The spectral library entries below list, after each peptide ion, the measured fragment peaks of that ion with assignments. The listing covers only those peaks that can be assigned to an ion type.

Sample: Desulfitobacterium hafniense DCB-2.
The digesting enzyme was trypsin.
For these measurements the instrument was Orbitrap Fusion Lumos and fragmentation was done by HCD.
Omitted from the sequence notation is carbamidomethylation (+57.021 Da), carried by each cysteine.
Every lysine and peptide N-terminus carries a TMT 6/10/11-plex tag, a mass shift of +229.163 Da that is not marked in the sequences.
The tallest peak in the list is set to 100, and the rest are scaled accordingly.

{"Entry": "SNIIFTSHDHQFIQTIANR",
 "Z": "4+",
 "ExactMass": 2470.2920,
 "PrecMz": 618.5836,
 "ions": [[101.071,12,"imm. Q"],[110.072,28,"imm. H"],[120.082,51,"imm. F"],[175.120,18,"y1+"],[225.099,6,"internal-SH"],[230.171,9,"cleaved tag"],[253.095,12,"internal-HD"],[266.126,7,"internal-HQ"],[272.137,8,"y2-NH3+"],[289.164,8,"y2+"],[317.204,8,"b1+"],[326.148,10,"internal-TSH"],[360.201,23,"y3+"],[403.252,13,"a2+"],[431.249,66,"b2+"],[473.286,24,"y4+"],[516.338,35,"a3+"],[544.333,100,"b3+"],[574.335,47,"y5+"],[622.832,26,"b9++"],[657.417,35,"b4+"],[684.383,9,"y6-H2O+"],[685.368,10,"y6-NH3+"],[691.361,20,"b10++"],[702.394,50,"y6+"],[755.390,17,"b11++"],[804.488,14,"b5+"],[815.479,14,"y7+"],[962.547,24,"y8+"],[1090.607,15,"y9+"],[1210.636,6,"y10-NH3+"],[1227.667,8,"y10+"],[1244.655,12,"b9+"],[1342.686,7,"y11+"]]}
Reliability: near certain, 99%